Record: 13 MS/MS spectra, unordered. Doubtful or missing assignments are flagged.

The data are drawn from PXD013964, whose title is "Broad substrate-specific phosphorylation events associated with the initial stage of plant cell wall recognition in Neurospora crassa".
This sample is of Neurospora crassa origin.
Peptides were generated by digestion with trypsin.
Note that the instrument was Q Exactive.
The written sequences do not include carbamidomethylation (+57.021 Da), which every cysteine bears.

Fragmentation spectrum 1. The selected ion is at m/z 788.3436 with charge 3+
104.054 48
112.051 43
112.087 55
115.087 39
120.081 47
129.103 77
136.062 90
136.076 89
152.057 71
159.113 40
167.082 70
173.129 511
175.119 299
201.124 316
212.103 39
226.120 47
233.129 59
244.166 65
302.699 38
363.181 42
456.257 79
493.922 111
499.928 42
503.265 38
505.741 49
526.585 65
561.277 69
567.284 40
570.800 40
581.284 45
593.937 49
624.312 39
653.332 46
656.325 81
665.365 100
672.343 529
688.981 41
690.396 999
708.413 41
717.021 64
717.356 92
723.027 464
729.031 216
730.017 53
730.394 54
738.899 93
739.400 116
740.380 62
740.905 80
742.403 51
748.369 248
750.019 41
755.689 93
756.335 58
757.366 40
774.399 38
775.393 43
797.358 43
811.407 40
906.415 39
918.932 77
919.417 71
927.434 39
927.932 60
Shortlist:
- SLIGDS(ph)DGGRSASART(ph)PGAGSQR (0.25)
- SLIGDSDGGRS(ph)ASART(ph)PGAGSQR (0.15)
- SLIGDSDGGRSAS(ph)ART(ph)PGAGSQR (0.05)
Same sequence; the site is what is uncertain.
Peak labels for the first candidate:
- y7, 672.343
- a2, 173.129
- b2, 201.124
- y1, 175.119
- p-98^3, 755.689
- immonium R-17, 112.087
- internal-PGA, 226.120
- b16-98^2, 797.358
- y12-98^2, 570.800

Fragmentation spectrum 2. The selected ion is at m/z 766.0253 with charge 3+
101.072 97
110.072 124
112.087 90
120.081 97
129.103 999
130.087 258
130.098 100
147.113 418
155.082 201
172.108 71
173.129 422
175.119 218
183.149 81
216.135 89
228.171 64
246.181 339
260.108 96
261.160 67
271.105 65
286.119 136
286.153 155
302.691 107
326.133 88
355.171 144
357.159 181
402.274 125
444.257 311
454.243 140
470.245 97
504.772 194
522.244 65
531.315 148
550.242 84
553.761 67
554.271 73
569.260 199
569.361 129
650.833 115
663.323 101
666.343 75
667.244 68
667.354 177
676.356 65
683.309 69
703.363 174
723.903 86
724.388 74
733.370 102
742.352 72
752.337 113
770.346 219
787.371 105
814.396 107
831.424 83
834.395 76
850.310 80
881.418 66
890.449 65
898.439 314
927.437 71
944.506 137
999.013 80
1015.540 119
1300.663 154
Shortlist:
- RES(ph)VDGGSKPGMALQGDEGVVK (0.99)
Modifications: phosphorylation on S3 | Elemental formula: C91H155N28O37PS | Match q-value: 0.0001 | Protein match: Two-component system protein A (hcp-1, Q7RZ05) | Location: 806-827
Peak labels:
- y1-18, 129.103
- y3^2, 173.129
- y1, 147.113
- y2, 246.181
- b9-98, 898.439
- y1-17, 130.087
- b8-98, 770.346
- internal-PG, 155.082
- b5-98, 569.260
- internal-PGMA, 357.159
- y7, 703.363
- b2, 286.153
- y13, 1300.663
- y5, 531.315
- b3-98, 355.171
- b4-98, 454.243
- y9, 944.506
- y4, 402.274
- y10, 1015.540
- y13^2, 650.833
- y8-17, 814.396
- p-98^3, 733.370
- internal-PGMAL, 470.245
- immonium Q, 101.072
- internal-GMA, 260.108
- immonium R-17, 112.087
- internal-SK, 216.135
- y8, 831.424
- b8-18, 850.310
- b17-98^2, 834.395
- b19-98^2, 927.437
- b7-98, 683.309
- b5, 667.244
- y2-18, 228.171

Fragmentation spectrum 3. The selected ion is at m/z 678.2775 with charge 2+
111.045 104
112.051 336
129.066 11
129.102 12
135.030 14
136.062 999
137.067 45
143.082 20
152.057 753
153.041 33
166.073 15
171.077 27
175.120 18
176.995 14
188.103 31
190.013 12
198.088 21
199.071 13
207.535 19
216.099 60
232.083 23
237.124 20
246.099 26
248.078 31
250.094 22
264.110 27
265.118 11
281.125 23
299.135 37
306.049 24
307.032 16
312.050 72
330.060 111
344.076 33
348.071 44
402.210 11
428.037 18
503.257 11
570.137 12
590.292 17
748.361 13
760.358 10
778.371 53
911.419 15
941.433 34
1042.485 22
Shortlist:
- NTTYTSSTASS(ph)R (0.45)
- NTTYTSSTAS(ph)SR (0.35)
- NTTYTSST(ph)ASSR (0.05)
Same sequence; the site is what is uncertain.
Protein match: Integral membrane protein (NCU00983, Q7SGD9) | Location: 25-36
Peak labels for the first candidate:
- b2, 216.099
- y8-98, 778.371
- b3-18, 299.135
- y9-98, 941.433
- a2, 188.103
- y10-98, 1042.485
- b2-18, 198.088
- y1, 175.120
- y6-98, 590.292
- b2-17, 199.071
- y4-98, 402.210
- y5-98, 503.257

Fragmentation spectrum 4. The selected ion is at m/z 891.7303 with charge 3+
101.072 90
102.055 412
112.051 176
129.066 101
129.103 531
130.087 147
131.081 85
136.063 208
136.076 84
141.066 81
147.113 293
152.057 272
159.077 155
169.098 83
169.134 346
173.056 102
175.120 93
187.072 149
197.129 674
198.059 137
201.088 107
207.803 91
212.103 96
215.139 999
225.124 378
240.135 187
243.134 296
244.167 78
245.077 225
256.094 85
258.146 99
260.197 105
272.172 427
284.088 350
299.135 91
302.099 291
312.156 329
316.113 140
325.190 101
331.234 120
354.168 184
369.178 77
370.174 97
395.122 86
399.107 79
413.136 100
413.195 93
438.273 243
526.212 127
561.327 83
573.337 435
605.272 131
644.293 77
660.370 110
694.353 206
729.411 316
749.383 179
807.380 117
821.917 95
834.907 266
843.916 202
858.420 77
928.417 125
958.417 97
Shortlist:
- ELEGDEAGTGTPVDTSSVTS(ph)SPSNKK (0.25)
- ELEGDEAGTGTPVDTSSVT(ph)SSPSNKK (0.20)
- ELEGDEAGTGTPVDTSSVTSS(ph)PSNKK (0.10)
Same sequence; the site is what is uncertain.
Peak labels for the first candidate:
- a2, 215.139
- y1-18, 129.103
- y5, 573.337
- a1, 102.055
- b2-18, 225.124
- internal-EGD-18, 284.088
- internal-PVD, 312.156
- b2, 243.134
- y1, 147.113
- internal-EGD, 302.099
- b3-18, 354.168
- y1-17, 130.087
- internal-DEA, 316.113
- b5-18, 526.212
- y8, 928.417
- y15^2, 807.380
- y6, 660.370
- internal-PSN, 299.135

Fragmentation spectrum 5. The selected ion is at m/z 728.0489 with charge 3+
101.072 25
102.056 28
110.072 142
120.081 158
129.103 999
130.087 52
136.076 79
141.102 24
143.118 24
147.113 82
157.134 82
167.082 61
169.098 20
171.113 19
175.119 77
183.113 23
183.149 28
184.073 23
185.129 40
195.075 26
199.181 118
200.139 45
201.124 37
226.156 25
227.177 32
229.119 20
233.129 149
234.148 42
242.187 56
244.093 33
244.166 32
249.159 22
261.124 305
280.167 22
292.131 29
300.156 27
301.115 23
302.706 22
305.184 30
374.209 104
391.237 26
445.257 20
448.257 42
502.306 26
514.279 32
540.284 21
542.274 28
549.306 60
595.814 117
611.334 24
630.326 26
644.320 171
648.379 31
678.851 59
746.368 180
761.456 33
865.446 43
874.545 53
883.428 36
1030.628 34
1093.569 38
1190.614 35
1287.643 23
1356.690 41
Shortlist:
- LLKPYLPS(ph)PPLHPSEQASK (0.99)
Modifications: phosphorylation on S8 | Elemental formula: C98H157N24O30P | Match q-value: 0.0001 | Protein match: ditrans,polycis-polyprenyl diphosphate synthase [(2E,6E)-farnesyldiphosphate specific] (NCU09312, Q1K901) | Location: 29-47
Peak labels:
- y1-18, 129.103
- y7, 746.368
- immonium H, 110.072
- a2, 199.181
- y11^2, 595.814
- internal-PYL, 374.209
- y1, 147.113
- immonium Y, 136.076
- y13-98^2, 678.851
- y1-17, 130.087
- y16-98^2, 865.446
- y2, 234.148
- y13-98, 1356.690
- y10, 1093.569
- y8, 883.428
- y11, 1190.614
- b2, 227.177
- y3, 305.184
- immonium E, 102.056
- y12-98^2, 630.326
- internal-LKPY, 502.306
- immonium Q, 101.072
- internal-PPLH, 445.257

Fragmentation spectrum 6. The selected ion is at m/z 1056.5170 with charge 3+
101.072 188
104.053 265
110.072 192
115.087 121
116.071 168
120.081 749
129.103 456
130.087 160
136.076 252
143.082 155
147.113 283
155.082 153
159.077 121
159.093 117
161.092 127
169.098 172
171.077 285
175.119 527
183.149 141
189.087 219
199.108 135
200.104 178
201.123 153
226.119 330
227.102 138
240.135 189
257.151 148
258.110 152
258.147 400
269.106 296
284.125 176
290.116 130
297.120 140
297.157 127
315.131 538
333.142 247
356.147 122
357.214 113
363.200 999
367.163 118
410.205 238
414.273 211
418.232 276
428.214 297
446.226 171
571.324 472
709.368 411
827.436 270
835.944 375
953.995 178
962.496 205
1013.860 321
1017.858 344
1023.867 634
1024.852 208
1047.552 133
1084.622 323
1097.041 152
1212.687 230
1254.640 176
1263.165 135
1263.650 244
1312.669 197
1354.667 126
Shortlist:
- STSGLVSSGTVGLPSS(ph)PRPGANRFPSLDSTR (0.85)
Modifications: phosphorylation on S16 | Elemental formula: C130H216N41O49P | Protein match: Uncharacterized protein (NCU04732, Q7S6H3) | Location: 452-482
Peak labels:
- y3, 363.200
- immonium F, 120.081
- p-98^3, 1023.867
- b4-18, 315.131
- y1, 175.119
- y13^2, 709.368
- internal-SGL, 258.147
- y15^2, 835.944
- internal-PGA, 226.119
- b5-18, 428.214
- b2-18, 171.077
- a5, 418.232
- y15-17^2, 827.436
- b4, 333.142
- y11, 1263.650
- b2, 189.087
- y18-98^2, 962.496
- b15-18, 1312.669
- internal-SGL-18, 240.135
- b5, 446.226
- internal-TV, 201.123
- internal-PG, 155.082
- b3-18, 258.110
- y20-98^2, 1047.552
- a2, 161.092
- internal-GT, 159.077
- internal-SGLV, 357.214

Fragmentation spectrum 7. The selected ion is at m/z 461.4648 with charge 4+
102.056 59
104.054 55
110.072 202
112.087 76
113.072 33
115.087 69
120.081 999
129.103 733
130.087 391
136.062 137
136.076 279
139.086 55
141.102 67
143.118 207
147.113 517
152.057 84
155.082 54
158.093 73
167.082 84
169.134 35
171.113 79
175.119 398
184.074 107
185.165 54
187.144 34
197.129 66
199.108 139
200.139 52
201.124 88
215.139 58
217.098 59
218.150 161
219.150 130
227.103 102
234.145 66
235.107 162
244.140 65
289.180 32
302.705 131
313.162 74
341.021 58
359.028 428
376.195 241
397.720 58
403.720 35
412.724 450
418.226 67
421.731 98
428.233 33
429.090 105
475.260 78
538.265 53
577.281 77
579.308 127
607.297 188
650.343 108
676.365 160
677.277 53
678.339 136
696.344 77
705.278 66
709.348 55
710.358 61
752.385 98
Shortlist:
- VPEAEKDHS(ph)PPTVNSR (0.80)
- VPEAEKDHSPPT(ph)VNSR (0.10)
Same sequence; the site is what is uncertain.
Protein match: Uncharacterized protein (NCU06506, Q7RYG9) | Location: 116-131
Peak labels for the first candidate:
- y1, 175.119
- y3, 376.195
- immonium H, 110.072
- y4, 475.260
- immonium R-17, 112.087
- y1-17, 158.093
- b2, 197.129
- y2-18, 244.140
- y13-98^2, 710.358
- immonium E, 102.056
- a2, 169.134

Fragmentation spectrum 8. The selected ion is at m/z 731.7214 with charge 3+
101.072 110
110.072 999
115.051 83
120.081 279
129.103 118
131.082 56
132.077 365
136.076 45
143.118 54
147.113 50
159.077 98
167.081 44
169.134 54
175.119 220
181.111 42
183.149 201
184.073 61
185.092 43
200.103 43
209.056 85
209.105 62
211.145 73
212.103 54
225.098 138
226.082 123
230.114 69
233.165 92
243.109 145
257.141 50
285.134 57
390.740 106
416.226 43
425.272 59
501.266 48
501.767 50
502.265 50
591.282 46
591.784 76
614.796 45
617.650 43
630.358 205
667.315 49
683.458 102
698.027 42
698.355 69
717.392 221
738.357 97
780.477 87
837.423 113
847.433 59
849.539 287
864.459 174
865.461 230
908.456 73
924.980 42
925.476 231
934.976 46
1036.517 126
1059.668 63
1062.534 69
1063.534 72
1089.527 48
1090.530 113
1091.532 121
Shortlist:
- SAAAGTHAAVAQPLPS(ph)PGLLKR (0.90)
Modifications: phosphorylation on S16 | Elemental formula: C93H158N29O30P | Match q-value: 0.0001 | Protein match: TORC1 growth control complex subunit Kog1 (NCU00621, Q7SI31) | Location: 981-1002
Peak labels:
- immonium H, 110.072
- y8-98, 849.539
- y1, 175.119
- b12, 1036.517
- b10, 837.423
- immonium Q, 101.072
- y6, 683.458
- b2, 159.077
- b9, 738.357
- b11, 908.456
- b3, 230.114
- y10-98, 1059.668
- y8-98^2, 425.272
- a2, 131.082
- b3-18, 212.103
- b8, 667.315
- internal-AAG, 200.103

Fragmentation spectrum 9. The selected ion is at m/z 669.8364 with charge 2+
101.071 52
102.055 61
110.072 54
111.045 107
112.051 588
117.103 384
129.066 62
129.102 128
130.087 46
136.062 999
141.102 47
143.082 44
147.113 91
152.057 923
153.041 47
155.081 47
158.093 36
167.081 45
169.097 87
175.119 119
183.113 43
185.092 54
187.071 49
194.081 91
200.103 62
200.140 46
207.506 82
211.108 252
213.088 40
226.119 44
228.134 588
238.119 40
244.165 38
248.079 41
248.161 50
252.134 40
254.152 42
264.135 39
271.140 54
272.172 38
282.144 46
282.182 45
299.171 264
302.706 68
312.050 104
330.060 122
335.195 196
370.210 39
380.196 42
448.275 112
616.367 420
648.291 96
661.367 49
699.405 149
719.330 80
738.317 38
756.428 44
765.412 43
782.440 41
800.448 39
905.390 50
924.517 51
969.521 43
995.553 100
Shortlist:
- VQAAATT(ph)PAISTK (0.85)
- VQAAAT(ph)TPAISTK (0.10)
Same sequence; the site is what is uncertain.
Modifications: phosphorylation on T7 | Elemental formula: C54H96N15O22P | Protein match: General negative regulator of transcription subunit 4 (NCU04073, Q7RZE6) | Location: 936-948
Peak labels for the first candidate:
- b2, 228.134
- y6, 616.367
- b3, 299.171
- b2-17, 211.108
- y3, 335.195
- y7-98, 699.405
- y1-18, 129.102
- y4, 448.275
- y1, 147.113
- internal-QAA, 271.140
- immonium Q, 101.071
- y2, 248.161
- y1-17, 130.087
- a2, 200.140
- b3-17, 282.144
- internal-PAI, 282.182
- b4, 370.210
- y8-98, 800.448

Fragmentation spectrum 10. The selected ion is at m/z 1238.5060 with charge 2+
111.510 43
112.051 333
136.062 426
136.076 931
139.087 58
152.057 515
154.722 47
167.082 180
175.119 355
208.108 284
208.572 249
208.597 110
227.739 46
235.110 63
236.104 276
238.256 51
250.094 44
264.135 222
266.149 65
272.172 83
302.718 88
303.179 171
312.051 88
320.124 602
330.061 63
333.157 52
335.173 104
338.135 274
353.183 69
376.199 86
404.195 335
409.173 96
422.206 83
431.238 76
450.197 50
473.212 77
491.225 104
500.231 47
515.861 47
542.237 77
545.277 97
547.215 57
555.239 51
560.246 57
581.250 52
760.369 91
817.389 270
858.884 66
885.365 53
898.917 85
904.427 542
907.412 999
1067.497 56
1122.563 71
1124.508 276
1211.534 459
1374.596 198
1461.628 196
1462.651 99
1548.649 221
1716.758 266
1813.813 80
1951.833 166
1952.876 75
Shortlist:
- SSYASS(ph)PPASSYSGYSGSQNQQR (0.75)
- SSYAS(ph)SPPASSYSGYSGSQNQQR (0.25)
Same sequence; the site is what is uncertain.
Protein match: SH3 domain signaling protein (NCU01883, Q7SHC3) | Location: 350-372
Peak labels for the first candidate:
- y17^2, 907.412
- immonium Y, 136.076
- b3-18, 320.124
- y8, 904.427
- y11, 1211.534
- y1, 175.119
- y10, 1124.508
- b3, 338.135
- y7, 817.389
- y16, 1716.758
- y14, 1548.649
- y12, 1374.596
- y13, 1461.628
- y2, 303.179
- y4, 545.277
- b4, 409.173
- y6, 760.369
- y17, 1813.813
- y3, 431.238
- internal-PPAS, 353.183
- y16^2, 858.884
- internal-PPA, 266.149
- internal-YA, 235.110
- y9, 1067.497

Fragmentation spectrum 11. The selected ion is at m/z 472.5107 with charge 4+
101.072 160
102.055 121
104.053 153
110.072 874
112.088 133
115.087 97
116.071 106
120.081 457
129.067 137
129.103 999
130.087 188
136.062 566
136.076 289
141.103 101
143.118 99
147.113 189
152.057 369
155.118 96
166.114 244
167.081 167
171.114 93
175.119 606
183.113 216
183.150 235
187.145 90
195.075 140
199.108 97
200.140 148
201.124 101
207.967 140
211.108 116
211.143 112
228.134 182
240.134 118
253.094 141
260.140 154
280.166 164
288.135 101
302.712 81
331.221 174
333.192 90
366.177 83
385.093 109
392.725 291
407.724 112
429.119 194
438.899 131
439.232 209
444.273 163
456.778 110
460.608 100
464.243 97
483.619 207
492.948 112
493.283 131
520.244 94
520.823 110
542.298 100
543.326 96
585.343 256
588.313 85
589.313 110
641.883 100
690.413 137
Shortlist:
- LNIS(ph)PIEKKPGLADRR (0.99)
Modifications: phosphorylation on S4 | Elemental formula: C79H140N25O26P | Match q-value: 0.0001 | Protein match: Fso1 (so, Q7SDK1) | Location: 160-175
Peak labels:
- y1, 175.119
- y7^2, 392.725
- y10^2, 585.343
- y2^2, 166.114
- b2, 228.134
- y2, 331.221
- a2, 200.140
- y12^2, 690.413
- immonium R-17, 112.088
- immonium E, 102.055
- b2-17, 211.108
- y8^2, 456.778
- y9^2, 520.823
- y11^2, 641.883
- y12^3, 460.608

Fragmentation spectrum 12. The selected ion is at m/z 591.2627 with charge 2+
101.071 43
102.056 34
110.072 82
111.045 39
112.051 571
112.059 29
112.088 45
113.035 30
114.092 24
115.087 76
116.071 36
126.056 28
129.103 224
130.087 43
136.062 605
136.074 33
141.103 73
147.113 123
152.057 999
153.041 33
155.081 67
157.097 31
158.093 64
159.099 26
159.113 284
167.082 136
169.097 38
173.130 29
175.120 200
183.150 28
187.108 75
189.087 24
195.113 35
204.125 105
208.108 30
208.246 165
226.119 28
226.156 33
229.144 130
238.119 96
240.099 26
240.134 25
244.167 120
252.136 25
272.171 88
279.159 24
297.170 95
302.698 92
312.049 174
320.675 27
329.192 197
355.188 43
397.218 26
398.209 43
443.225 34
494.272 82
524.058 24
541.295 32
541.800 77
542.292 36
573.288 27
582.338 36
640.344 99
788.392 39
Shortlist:
- SVSTS(ph)PVDGPR (0.70)
- SVST(ph)SPVDGPR (0.15)
- SVS(ph)TSPVDGPR (0.10)
Same sequence; the site is what is uncertain.
Protein match: Uncharacterized protein (NCU04268, Q1K7I0) | Location: 53-63
Peak labels for the first candidate:
- a2, 159.113
- y1, 175.120
- y3, 329.192
- y6, 640.344
- y2, 272.171
- b2, 187.108
- y1-17, 158.093
- immonium R-17, 112.088
- y7-98^2, 355.188
- b2-18, 169.097
- y6^2, 320.675

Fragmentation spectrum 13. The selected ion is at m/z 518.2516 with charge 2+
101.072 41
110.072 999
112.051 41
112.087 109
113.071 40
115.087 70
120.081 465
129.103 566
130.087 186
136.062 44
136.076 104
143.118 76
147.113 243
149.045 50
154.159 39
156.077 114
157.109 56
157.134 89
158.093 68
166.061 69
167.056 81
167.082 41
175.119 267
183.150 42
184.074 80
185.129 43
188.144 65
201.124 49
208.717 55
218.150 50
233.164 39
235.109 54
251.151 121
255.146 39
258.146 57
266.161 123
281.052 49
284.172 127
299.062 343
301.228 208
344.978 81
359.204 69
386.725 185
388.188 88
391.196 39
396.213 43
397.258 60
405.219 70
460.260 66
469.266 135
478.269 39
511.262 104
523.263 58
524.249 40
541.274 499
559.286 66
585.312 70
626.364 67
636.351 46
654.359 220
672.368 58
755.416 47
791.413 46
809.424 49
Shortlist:
- RISS(ph)DIHK (0.50)
- RIS(ph)SDIHK (0.40)
Same sequence; the site is what is uncertain.
Protein match: ADA-3 (ada-3, Q7SHK8) | Location: 222-229
Peak labels for the first candidate:
- immonium H, 110.072
- y1-18, 129.103
- b5-98, 541.274
- y1, 147.113
- b6-98, 654.359
- y1-17, 130.087
- p-98^2, 469.266
- y2, 284.172
- y2-18, 266.161
- immonium R-17, 112.087
- y3, 397.258
- b7-98, 791.413
- b7-98^2, 396.213